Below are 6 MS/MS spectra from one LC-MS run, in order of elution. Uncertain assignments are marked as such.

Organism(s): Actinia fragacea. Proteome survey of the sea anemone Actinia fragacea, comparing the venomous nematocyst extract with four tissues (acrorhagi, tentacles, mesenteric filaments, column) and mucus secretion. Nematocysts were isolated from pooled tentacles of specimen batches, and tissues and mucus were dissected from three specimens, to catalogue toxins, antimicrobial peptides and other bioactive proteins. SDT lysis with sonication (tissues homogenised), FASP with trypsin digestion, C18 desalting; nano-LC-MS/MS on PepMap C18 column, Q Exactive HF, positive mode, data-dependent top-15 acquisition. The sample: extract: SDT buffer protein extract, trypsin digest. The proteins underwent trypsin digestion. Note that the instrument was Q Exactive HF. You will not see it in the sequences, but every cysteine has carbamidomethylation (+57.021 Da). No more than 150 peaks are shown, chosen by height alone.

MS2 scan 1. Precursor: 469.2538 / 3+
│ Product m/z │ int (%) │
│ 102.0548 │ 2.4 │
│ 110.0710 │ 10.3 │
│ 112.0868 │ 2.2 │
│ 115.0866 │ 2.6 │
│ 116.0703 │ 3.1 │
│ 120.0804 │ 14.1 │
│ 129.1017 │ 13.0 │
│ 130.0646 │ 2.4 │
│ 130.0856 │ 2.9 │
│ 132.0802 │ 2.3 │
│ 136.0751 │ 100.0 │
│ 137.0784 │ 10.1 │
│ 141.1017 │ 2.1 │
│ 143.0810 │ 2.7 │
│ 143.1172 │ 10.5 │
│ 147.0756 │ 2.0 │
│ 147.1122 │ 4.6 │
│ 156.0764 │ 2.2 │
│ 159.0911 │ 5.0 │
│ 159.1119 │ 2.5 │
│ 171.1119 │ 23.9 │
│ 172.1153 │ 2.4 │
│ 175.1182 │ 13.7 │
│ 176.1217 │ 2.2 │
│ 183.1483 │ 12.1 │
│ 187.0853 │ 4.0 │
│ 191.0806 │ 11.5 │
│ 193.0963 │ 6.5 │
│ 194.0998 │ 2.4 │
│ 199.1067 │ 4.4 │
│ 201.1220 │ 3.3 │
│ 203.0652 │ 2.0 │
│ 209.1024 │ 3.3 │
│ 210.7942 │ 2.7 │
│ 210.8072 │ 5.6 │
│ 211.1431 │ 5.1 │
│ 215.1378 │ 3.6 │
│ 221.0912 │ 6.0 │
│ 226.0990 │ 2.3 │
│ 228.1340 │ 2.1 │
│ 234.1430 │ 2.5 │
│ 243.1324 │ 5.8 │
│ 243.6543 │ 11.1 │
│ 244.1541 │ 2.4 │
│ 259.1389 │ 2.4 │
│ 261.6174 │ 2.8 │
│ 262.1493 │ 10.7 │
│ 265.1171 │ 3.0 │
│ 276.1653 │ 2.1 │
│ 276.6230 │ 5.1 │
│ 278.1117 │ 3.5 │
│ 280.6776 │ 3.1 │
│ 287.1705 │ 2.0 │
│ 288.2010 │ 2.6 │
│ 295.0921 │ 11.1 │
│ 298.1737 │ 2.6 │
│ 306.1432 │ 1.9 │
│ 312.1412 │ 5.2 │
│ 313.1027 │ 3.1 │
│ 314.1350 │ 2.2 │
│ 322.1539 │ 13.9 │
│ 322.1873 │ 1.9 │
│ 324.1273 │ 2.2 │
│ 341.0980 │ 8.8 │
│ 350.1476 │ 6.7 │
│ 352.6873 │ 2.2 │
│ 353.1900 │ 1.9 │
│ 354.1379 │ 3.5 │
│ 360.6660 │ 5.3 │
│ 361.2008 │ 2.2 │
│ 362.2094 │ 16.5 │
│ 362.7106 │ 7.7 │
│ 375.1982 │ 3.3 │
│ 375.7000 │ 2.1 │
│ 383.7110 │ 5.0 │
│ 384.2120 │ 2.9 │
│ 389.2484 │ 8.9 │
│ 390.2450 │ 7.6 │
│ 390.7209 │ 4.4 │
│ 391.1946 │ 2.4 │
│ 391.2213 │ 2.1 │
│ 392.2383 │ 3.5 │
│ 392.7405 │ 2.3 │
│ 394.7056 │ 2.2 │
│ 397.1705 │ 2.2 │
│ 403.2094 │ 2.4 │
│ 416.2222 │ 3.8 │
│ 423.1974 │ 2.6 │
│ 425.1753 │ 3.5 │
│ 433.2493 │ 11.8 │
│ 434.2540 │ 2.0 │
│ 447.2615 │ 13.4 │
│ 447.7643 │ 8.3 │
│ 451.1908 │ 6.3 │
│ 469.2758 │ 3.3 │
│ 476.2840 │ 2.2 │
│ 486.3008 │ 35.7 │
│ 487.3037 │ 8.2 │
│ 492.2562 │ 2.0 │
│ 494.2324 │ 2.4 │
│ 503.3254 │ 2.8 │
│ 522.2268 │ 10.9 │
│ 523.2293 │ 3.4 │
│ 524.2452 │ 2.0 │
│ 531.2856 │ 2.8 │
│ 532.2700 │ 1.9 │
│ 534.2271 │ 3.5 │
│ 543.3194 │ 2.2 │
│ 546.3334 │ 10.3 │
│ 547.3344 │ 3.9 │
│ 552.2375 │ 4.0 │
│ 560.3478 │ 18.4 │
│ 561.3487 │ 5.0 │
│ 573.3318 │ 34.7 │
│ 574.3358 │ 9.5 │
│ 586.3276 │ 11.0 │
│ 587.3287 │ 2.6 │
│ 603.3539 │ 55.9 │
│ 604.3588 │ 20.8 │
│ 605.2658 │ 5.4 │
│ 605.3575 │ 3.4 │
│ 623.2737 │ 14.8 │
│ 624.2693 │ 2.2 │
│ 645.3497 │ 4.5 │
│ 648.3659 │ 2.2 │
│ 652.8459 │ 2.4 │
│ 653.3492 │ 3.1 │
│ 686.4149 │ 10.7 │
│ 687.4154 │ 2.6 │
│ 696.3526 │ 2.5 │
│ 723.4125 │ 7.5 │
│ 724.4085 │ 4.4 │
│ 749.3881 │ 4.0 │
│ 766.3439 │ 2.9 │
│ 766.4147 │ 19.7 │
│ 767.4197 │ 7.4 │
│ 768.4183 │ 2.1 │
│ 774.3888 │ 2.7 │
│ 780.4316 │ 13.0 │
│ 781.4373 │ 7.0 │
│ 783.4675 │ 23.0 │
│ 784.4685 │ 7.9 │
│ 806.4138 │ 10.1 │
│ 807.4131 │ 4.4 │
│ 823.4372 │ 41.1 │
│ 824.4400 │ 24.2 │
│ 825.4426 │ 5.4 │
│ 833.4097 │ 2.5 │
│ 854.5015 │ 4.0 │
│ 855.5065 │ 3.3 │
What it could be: unidentified

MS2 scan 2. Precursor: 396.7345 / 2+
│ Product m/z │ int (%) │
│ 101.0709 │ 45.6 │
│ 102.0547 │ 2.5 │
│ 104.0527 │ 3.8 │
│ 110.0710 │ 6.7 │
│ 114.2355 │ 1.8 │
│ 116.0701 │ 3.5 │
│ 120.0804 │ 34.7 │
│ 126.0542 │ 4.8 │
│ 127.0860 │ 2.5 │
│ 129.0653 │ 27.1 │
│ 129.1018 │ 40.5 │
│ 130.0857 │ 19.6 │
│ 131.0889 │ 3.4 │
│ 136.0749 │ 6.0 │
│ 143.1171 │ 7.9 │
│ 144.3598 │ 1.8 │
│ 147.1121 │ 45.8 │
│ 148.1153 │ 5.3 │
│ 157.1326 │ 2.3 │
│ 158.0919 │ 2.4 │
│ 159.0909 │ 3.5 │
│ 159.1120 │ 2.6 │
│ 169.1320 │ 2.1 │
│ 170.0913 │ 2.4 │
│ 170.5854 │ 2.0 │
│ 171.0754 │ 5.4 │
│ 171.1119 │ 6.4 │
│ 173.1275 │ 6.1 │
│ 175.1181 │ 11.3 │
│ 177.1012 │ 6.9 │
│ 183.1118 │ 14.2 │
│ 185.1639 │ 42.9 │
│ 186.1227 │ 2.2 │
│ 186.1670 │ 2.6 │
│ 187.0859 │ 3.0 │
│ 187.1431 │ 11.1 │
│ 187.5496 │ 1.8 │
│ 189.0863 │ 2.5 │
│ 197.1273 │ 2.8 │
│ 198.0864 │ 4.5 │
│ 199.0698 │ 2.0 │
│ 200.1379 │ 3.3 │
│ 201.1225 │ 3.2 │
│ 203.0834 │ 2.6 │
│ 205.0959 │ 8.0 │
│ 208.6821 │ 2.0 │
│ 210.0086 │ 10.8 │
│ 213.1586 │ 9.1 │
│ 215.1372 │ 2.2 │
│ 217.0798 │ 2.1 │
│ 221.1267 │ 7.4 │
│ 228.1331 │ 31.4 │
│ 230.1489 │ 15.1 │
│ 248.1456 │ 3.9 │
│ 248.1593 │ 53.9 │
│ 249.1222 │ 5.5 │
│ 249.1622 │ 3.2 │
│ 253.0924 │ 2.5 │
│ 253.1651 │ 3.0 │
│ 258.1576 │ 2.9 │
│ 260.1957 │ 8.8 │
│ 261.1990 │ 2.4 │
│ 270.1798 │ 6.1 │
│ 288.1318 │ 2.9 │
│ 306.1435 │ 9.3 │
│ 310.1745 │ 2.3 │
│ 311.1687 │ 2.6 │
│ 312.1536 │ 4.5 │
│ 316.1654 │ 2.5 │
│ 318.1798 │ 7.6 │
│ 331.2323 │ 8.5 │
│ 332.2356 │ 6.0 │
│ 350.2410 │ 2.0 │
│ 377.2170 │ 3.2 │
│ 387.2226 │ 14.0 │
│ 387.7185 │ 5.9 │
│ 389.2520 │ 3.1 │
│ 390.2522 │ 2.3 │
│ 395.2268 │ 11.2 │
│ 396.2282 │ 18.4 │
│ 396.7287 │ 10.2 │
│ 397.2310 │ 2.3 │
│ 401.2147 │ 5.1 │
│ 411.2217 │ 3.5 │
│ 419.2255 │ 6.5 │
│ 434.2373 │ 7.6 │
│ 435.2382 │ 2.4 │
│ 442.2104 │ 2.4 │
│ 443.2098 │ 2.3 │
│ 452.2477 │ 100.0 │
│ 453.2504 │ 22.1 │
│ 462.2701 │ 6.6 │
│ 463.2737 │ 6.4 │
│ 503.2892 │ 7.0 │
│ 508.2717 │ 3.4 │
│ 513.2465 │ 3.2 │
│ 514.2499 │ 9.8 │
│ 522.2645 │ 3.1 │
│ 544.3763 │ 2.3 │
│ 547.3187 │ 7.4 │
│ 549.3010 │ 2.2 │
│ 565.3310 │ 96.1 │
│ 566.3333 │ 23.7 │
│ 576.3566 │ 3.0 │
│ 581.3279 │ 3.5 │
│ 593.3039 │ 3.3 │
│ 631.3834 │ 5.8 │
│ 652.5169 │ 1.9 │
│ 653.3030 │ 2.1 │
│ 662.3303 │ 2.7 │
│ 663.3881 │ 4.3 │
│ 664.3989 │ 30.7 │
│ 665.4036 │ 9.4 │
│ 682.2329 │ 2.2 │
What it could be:
1. GAVIGFTK (70%)
2. other (30%)
Identified fragments: 452.2477 y4, 565.3310 y5, 248.1593 y2, 147.1121 y1, 101.0709 a2, 185.1639 VI-CO internal, 129.1018 y1-H2O, 120.0804 imm F, 228.1331 b3, 664.3989 y6, 129.0653 b2, 566.3333 y5 M+1, 453.2504 y4 M+1, 130.0857 y1-NH3, 230.1489 y2-H2O, 665.4036 y6 M+1, 306.1435 GFT internal, 213.1586 VI internal, 205.0959 GF internal, 143.1171 AV-CO internal, 434.2373 y4-H2O, 318.1798 IGF internal, 221.1267 FT-CO internal, 547.3187 y5-H2O, 177.1012 GF-CO internal, 419.2255 IGFT internal, 171.1119 AV internal, 270.1798 VIG internal, 249.1222 FT internal, 148.1153 y1 M+1, 131.0889 y1-NH3 M+1, 200.1379 a3, 377.2170 y3-H2O, 249.1622 y2 M+1, 288.1318 GFT-H2O internal, 186.1670 VI-CO internal M+1, 435.2382 y4-H2O M+1

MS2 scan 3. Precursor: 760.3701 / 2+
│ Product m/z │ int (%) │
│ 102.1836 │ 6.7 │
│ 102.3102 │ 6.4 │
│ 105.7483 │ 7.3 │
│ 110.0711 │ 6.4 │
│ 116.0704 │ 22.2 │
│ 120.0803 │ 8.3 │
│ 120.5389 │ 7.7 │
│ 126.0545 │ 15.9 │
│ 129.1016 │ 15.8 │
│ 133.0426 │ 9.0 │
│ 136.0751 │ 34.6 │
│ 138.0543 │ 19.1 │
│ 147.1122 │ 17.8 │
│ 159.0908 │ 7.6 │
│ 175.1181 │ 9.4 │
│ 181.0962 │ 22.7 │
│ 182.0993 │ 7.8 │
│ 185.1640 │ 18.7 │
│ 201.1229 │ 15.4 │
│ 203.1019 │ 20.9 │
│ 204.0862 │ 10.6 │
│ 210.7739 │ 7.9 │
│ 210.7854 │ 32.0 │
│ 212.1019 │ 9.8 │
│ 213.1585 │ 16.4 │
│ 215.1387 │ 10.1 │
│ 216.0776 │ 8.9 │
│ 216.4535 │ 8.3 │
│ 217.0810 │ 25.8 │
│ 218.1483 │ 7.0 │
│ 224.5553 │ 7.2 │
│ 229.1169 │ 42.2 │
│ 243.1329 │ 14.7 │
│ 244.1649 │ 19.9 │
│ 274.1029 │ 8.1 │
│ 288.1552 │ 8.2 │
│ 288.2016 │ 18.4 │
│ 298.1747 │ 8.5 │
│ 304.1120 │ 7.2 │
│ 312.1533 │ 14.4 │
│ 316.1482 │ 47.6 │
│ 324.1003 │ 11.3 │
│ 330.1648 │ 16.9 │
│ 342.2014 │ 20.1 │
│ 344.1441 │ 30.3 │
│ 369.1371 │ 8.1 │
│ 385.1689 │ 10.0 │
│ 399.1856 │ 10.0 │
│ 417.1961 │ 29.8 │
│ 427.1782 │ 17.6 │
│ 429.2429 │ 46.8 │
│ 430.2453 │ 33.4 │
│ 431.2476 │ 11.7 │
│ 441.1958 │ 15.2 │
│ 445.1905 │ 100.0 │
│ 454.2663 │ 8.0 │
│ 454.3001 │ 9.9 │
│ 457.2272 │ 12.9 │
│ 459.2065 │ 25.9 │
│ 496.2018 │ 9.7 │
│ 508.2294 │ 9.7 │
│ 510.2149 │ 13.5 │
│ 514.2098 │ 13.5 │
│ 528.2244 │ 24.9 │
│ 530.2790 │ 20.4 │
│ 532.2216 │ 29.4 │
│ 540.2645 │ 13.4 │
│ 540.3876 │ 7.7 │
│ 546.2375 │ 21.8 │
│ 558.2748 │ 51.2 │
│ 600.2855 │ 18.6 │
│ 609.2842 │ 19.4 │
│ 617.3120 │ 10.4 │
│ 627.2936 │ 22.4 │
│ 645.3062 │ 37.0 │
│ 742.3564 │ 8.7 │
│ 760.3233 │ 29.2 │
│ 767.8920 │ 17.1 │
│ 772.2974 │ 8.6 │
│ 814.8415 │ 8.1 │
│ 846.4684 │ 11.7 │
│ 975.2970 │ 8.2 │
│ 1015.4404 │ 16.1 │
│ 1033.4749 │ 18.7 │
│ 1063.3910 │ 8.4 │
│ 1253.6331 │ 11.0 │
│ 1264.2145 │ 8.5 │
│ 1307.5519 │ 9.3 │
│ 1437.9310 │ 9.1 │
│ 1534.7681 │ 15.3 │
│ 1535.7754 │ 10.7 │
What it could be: unknown

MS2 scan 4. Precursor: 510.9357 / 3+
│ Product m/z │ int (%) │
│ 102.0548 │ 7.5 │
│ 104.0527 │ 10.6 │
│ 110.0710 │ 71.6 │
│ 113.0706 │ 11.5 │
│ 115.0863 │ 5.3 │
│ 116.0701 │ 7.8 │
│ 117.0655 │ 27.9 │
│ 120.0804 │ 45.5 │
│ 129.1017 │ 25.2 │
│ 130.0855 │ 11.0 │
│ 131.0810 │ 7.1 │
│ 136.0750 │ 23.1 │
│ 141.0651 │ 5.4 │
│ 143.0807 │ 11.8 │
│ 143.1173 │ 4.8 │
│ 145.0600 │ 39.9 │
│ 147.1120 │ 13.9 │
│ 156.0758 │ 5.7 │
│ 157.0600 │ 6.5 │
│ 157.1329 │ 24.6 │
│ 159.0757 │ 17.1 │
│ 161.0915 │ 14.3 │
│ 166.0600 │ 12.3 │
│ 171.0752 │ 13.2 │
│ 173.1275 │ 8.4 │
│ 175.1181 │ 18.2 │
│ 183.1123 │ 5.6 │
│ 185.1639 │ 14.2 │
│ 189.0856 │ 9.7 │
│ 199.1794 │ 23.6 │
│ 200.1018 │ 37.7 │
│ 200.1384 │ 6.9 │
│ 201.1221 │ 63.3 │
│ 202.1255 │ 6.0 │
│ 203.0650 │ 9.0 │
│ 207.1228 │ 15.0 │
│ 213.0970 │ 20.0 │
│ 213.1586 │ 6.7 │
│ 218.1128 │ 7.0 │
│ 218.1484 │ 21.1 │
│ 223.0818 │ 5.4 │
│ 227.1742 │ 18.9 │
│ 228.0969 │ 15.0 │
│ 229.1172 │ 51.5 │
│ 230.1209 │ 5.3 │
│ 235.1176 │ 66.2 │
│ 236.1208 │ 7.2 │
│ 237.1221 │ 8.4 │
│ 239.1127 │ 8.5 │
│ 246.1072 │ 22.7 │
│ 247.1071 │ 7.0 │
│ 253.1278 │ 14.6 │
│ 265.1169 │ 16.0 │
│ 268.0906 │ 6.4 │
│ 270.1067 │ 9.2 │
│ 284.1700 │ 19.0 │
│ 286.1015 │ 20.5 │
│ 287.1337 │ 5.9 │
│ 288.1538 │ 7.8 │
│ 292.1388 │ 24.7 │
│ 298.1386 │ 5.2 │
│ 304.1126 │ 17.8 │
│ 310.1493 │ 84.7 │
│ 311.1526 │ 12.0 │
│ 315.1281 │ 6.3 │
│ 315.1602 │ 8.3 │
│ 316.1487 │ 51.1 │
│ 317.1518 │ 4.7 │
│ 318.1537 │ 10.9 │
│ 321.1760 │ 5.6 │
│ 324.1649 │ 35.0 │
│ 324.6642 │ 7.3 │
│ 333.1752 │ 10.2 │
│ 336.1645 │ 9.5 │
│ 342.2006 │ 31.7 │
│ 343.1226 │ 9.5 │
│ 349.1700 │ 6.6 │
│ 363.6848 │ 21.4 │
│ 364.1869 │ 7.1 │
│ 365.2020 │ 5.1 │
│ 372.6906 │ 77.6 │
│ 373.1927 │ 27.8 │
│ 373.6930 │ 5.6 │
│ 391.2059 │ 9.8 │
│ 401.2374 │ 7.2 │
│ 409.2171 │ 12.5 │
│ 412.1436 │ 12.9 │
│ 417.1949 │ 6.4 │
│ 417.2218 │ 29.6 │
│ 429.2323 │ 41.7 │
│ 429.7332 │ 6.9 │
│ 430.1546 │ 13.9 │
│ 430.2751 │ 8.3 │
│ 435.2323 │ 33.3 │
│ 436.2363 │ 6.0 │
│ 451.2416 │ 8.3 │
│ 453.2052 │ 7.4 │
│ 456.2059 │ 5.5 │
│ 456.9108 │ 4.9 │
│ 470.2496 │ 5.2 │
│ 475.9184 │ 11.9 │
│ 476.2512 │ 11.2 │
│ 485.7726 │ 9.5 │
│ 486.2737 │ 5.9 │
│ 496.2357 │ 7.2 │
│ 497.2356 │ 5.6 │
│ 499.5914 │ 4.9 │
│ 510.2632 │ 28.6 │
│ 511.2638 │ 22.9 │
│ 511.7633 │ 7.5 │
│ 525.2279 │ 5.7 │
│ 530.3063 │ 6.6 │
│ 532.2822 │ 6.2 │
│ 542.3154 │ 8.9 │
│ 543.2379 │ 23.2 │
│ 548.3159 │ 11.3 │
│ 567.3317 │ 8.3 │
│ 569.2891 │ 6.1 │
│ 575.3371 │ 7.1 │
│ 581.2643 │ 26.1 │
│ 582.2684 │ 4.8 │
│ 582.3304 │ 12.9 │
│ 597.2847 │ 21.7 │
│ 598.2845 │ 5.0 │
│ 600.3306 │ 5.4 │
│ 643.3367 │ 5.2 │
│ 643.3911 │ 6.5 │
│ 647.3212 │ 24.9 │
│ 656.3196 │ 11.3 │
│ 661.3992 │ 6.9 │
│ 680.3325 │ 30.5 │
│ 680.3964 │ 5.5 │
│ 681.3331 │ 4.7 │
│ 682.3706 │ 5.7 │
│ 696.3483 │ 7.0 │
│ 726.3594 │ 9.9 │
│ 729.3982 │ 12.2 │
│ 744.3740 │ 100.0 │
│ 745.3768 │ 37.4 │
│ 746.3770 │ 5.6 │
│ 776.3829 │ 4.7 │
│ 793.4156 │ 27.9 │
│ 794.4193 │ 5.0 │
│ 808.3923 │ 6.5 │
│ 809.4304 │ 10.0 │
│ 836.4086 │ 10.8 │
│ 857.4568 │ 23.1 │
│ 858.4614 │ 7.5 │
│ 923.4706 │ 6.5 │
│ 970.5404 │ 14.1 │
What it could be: unassigned

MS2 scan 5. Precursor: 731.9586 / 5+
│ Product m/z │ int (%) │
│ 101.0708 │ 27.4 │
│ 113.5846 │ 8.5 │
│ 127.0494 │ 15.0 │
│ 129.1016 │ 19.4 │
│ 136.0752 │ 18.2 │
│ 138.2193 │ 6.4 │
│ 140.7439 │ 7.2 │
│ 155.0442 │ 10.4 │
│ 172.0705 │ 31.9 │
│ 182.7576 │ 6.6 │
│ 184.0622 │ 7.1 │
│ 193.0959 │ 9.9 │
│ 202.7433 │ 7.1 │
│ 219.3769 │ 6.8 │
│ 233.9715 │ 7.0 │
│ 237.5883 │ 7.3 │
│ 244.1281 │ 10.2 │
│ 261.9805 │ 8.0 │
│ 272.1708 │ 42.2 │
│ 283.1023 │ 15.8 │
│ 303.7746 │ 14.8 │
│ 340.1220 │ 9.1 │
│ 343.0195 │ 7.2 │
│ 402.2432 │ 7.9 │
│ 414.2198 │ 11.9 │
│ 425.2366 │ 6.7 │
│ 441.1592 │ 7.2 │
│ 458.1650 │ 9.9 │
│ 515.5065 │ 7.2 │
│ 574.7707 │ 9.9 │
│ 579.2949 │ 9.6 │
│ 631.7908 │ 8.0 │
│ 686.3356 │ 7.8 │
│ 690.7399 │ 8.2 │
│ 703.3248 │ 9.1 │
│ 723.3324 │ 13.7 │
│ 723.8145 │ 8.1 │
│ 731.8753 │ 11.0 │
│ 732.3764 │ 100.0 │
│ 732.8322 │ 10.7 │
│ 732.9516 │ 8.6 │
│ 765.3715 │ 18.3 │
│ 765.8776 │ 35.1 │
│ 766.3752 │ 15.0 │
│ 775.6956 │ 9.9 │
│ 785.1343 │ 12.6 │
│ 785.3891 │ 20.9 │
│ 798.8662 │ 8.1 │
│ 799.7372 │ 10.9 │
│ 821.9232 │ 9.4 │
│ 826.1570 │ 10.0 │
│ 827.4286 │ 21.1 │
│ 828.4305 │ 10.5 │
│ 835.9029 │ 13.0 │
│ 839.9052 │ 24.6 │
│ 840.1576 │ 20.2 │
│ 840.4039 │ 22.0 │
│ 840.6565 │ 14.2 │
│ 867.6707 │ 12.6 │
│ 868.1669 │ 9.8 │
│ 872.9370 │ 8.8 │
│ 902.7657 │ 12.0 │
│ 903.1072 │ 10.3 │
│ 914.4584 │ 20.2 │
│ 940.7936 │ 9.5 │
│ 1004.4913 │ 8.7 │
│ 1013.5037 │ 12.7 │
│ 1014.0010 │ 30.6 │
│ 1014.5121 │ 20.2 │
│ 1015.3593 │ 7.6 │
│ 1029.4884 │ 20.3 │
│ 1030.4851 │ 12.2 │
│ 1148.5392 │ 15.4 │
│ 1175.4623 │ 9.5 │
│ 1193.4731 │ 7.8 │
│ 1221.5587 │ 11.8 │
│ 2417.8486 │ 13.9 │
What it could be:
1. GNQGYGFNLHGDKNQPGQTISAVDKDSPAEQGGLR (90%)
Calculated monoisotopic mass: 3654.7411 Da
Precursor mass error: +4.2 ppm
Intensity explained: 29%
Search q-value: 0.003
Identified fragments: 172.0705 b2, 1014.0010 y20^2 M+1, 101.0708 imm Q, 827.4286 y8, 1029.4884 y10, 914.4584 y9, 765.3715 y15^2, 136.0752 imm Y, 283.1023 b3-NH3, 1013.5037 y20^2, 1030.4851 y10 M+1, 414.2198 y8^2, 828.4305 y8 M+1, 155.0442 b2-NH3, 579.2949 y11^2, 821.9232 y16^2, 340.1220 b4-NH3, 1004.4913 y20-H2O^2, 402.2432 y4, 686.3356 y13^2

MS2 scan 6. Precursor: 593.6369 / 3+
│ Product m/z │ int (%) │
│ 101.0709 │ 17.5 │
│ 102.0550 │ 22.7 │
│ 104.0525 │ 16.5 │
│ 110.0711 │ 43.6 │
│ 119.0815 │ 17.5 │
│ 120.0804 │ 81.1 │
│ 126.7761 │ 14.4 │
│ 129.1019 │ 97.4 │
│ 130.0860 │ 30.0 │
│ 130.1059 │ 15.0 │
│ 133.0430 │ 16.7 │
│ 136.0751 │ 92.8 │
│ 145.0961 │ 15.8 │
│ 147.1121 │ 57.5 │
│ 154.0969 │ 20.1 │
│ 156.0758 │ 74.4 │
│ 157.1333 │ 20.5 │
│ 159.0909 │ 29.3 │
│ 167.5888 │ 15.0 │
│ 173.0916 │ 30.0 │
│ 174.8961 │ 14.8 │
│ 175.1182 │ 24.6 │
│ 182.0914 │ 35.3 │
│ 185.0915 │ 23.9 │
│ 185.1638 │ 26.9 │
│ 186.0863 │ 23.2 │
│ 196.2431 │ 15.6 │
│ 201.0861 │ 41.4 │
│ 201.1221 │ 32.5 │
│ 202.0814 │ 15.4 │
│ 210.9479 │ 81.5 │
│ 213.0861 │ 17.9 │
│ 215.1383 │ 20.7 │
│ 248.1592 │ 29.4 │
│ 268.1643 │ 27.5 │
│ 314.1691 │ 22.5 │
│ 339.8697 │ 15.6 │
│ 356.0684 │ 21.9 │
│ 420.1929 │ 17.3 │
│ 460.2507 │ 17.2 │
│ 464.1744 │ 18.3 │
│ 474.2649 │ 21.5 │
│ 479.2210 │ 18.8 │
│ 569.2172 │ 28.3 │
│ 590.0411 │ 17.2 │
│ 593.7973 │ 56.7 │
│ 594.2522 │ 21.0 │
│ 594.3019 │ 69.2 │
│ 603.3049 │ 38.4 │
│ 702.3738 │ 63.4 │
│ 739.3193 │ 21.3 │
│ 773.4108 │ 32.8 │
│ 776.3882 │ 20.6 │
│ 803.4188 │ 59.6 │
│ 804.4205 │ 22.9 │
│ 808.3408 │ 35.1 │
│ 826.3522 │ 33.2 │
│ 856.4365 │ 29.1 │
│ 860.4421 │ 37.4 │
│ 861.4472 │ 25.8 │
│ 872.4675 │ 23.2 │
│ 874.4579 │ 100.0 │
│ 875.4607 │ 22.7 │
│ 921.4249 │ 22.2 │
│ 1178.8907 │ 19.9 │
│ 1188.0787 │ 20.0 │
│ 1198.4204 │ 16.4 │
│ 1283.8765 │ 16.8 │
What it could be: unidentified